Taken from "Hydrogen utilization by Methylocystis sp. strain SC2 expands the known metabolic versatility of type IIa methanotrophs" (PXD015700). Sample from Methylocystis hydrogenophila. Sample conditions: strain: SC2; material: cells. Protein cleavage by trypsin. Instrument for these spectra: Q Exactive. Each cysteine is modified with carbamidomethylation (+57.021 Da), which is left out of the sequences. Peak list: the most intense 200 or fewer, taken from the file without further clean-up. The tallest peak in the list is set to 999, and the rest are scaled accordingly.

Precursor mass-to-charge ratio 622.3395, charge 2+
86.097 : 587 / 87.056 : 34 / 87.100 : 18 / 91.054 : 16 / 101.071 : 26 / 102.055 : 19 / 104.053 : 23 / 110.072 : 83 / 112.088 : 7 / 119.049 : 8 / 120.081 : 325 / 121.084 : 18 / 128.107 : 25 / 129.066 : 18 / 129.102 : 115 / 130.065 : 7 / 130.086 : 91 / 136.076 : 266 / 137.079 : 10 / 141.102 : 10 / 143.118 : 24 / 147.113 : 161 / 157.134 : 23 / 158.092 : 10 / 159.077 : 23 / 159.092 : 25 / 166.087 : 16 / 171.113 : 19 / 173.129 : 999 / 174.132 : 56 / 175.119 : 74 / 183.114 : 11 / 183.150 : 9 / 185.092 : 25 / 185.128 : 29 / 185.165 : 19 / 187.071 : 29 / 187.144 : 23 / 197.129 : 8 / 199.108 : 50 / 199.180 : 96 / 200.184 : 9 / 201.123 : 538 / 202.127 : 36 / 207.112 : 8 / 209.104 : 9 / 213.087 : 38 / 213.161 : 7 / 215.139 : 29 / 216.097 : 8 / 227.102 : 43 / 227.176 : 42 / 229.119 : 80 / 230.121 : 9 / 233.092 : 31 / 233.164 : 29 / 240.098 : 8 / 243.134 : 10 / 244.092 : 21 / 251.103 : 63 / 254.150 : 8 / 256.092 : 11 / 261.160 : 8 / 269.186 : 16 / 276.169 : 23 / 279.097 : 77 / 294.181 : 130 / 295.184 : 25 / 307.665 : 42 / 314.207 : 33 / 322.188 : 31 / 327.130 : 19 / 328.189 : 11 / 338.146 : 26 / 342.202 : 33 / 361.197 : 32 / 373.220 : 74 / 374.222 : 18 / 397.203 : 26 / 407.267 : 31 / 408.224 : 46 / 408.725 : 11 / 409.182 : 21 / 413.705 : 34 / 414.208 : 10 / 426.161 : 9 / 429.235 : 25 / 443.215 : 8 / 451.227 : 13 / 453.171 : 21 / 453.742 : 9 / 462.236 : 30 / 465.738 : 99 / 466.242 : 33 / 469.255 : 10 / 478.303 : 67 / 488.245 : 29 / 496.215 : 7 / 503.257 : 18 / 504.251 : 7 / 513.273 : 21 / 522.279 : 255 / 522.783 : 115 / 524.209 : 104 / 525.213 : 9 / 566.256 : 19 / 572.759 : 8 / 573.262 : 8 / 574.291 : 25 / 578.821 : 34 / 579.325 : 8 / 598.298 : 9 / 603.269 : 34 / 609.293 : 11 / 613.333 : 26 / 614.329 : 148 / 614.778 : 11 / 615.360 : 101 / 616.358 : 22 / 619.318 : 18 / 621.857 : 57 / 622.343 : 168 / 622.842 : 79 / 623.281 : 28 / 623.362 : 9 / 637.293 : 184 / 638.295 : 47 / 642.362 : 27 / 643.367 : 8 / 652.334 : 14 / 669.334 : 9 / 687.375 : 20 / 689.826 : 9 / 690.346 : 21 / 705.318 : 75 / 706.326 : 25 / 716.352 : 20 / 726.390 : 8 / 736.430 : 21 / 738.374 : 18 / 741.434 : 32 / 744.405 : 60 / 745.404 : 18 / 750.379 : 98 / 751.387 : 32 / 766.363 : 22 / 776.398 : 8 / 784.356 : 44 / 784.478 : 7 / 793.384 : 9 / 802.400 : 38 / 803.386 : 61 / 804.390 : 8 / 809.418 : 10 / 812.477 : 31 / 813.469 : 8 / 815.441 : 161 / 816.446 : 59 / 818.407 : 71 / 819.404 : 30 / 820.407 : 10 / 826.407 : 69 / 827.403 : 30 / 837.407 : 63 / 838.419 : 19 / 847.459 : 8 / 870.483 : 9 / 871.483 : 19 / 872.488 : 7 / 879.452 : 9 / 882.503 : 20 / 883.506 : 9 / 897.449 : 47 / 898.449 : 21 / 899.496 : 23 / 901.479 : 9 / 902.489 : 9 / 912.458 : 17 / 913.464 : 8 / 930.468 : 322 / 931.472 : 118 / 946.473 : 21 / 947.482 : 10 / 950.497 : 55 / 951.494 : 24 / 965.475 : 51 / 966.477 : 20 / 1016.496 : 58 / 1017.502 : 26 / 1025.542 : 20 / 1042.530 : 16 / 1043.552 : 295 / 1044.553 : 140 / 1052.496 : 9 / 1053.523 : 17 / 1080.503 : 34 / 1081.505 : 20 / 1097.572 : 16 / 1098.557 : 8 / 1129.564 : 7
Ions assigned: 147.113 [y1 +K], 294.181 [y2 +F], 407.267 [y3 +I], 478.303 [y4 +A], 615.360 [y5 +H], 744.405 [y6 +E], 815.441 [y7 +A], 408.224 [y7^2+], 930.468 [y8 +D], 465.738 [y8^2+], 1043.552 [y9 +L], 522.279 [y9^2+], 578.821 [y10^2+ +L], 201.123 [b2 +SL], 314.207 [b3 +L], 429.235 [b4 +D], 837.407 [b8], 950.497 [b9 +I], 1097.572 [b10 +F], 129.102 [y1-H2O], 130.086 [y1-NH3], 276.169 [y2-H2O], 726.390 [y6-H2O], 912.458 [y8-H2O], 1025.542 [y9-H2O], 513.273 [y9-H2O^2+], 183.114 [b2-H2O], 173.129 [a2], 809.418 [a8], 613.333 [p-H2O^2+], 157.134 [int. AI-CO], 159.077 [int. DA-CO], 185.128 [int. AI], 187.071 [int. DA], 199.180 [int. LL-CO], 209.104 [int. HA], 227.176 [int. LL], 229.119 [int. LD], 233.164 [int. IF-CO], 261.160 [int. IF], 322.188 [int. HAI], 338.146 [int. AEH], 342.202 [int. LLD], 409.182 [int. AEHA], 451.227 [int. EHAI], 453.171 [int. DAEH], 469.255 [int. HAIF], 86.097 [imm L/I], 102.055 [imm E], 110.072 [imm H], 120.081 [imm F], 87.100 [imm L/I isotope], 121.084 [imm F isotope], 174.132 [a2 isotope], 200.184 [int. LL-CO isotope], 202.127 [b2 isotope], 230.121 [int. LD isotope], 295.184 [y2 isotope], 408.725 [y7^2+ isotope], 466.242 [y8^2+ isotope], 522.783 [y9^2+ isotope], 579.325 [y10^2+ isotope], 616.358 [y5 isotope], 745.404 [y6 isotope], 816.446 [y7 isotope], 913.464 [y8-H2O isotope], 931.472 [y8 isotope], 951.494 [b9 isotope], 1044.553 [y9 isotope]
Ranked matches:
* SLLDAEHAIFK | 0.99
PTMs: none
Chemical formula: C57H90N14O17
Monoisotopic mass: 1242.6608 Da
Precursor mass error: +2.9 ppm
Share of listed intensity explained: 61%
Bond coverage: 10 of 10
Source protein: Phosphoenolpyruvate carboxylase (ppc, A0ABX6EIP3)
Residues: 174-184
Measured neutral mass: 1242.664 Da
Apparently also in the isolation window: YDFINEWEK (2+, m/z 622.28): 279.097 [b2], 462.236 [y3], 705.318 [y5], 818.407 [y6], 965.475 [y7], 1080.503 [y8]